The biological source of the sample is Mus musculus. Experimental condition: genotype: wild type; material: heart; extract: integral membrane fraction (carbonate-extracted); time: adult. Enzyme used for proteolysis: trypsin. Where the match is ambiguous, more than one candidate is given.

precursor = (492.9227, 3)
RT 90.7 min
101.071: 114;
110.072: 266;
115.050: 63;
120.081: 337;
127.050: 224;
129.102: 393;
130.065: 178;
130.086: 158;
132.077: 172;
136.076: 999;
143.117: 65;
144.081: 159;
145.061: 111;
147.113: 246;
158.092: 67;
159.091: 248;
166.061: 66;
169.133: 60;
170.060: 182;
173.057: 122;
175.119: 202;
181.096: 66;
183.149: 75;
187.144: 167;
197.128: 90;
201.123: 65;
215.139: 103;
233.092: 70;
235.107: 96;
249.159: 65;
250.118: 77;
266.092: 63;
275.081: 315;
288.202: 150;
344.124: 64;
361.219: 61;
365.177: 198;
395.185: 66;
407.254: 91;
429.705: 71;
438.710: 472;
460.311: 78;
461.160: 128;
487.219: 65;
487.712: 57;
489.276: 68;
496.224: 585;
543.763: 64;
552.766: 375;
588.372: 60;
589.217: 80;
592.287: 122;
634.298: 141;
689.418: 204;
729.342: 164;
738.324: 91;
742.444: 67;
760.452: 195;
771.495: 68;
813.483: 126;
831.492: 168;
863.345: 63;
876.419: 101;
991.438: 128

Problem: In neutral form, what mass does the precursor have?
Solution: 1475.746 Da, where the mass equals 3 times (m/z − 1.00728).

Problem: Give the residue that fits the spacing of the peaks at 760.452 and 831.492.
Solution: The residue mass of alanine (A) is 71.037, which matches the gap of 71.040.

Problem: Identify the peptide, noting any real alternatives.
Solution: GDSGDTLAATQSLLK (confidence 99%)

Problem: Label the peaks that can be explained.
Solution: y1+ at 147.113, y3++ at 187.144, y4+ at 460.311, y5+ at 588.372, y6+ at 689.418, y7+ at 760.452, y8+ at 831.492, b2+ at 173.057, y1-H2O+ at 129.102, y1-NH3+ at 130.086, y7-H2O+ at 742.444, y8-H2O+ at 813.483, a2+ at 145.061, immonium Q at 101.071
Likely also present: NC(+57.02)WQNYLDFHRC(+57.02)EK [z=4] - b2+ at 275.081, b3+ at 461.160, b4+ at 589.217, y4+ at 592.287, y5+ at 729.342, y7+ at 991.438